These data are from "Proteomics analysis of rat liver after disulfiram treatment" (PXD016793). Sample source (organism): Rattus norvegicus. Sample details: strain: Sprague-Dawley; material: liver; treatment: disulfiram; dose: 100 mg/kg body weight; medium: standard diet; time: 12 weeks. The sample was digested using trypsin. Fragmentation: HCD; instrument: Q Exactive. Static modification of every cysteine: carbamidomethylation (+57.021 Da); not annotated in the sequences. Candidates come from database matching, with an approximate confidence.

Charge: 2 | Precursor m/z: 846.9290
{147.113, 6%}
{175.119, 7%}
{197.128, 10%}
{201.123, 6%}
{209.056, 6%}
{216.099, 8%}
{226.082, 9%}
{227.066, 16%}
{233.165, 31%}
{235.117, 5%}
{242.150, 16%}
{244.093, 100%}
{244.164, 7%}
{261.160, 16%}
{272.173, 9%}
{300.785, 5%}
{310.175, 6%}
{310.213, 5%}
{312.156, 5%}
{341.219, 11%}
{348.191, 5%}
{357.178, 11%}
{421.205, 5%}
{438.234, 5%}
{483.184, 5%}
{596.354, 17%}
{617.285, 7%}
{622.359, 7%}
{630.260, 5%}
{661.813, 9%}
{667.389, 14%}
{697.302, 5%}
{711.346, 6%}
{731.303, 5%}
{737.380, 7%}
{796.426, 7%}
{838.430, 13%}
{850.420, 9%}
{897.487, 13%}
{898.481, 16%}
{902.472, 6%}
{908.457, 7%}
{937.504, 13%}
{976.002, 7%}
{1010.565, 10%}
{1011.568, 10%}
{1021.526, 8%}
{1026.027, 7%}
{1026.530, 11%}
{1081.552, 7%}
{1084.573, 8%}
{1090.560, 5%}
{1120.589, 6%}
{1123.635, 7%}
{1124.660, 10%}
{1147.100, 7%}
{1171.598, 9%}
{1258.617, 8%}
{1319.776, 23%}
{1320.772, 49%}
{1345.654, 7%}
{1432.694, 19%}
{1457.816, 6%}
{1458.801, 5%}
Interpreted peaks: 147.113 is y(1)+; 310.175 is y(2)+; 438.234 is y(3)+; 622.359 is y(5)+; 737.380 is y(6)+; 838.430 is y(7)+; 937.504 is y(8)+; 1084.573 is y(9)+; 1171.598 is y(10)+; 1258.617 is y(11)+; 1345.654 is y(12)+; 1432.694 is y(13)+; 261.160 is b(2)+; 348.191 is b(3)+; 421.205 is y(3)-NH3+; 233.165 is a(2)+
Potential peptides:
  FLSSSSFVTDALQYK: secure
PTMs: none | Calculated mass: 1691.8407 Da | Precursor mass error: +1.6 ppm | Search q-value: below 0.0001 | Protein's organism: Rattus norvegicus | Order not shown by the fragments: F1-L2, A11-L12